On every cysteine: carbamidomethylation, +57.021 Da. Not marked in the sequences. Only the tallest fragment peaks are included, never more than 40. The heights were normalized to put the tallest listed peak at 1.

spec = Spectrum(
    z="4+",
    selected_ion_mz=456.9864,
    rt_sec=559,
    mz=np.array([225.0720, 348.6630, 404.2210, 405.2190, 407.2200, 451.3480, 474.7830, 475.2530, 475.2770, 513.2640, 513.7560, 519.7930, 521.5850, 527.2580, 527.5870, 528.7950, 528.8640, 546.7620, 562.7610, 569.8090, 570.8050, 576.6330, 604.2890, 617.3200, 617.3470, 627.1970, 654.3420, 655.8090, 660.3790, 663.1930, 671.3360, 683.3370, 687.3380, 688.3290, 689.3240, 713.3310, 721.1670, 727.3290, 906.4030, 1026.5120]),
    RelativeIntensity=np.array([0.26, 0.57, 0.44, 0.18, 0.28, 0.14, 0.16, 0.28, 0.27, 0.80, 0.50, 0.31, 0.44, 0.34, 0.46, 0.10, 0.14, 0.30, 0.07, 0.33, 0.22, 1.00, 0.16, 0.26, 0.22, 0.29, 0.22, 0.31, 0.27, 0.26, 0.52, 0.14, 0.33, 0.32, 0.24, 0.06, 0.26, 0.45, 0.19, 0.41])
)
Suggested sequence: VKEQSDLADRHAAEGAK 90%
Molecular formula: C75H125N25O28
Calculated monoisotopic mass: 1823.9126 Da
Error: +2.1 ppm
Matched intensity: 19%
Bond coverage: 5 of 16
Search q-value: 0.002
Protein: Uncharacterized protein (CHLRE_02g119550v5, A0A2K3E3K1)
Residues: 39-55
Protein's organism: Chlamydomonas reinhardtii
Order taken from the database: V1-D6, A8-R10, H11-A12, E14-K17
Fragment assignments: 513.2640 -> y10++, 404.2210 -> y4+, 569.8090 -> y11++, 687.3380 -> b6+, 475.2530 -> y5+, 683.3370 -> y7+

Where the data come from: The protease here was trypsin. Note that the instrument was Q Exactive.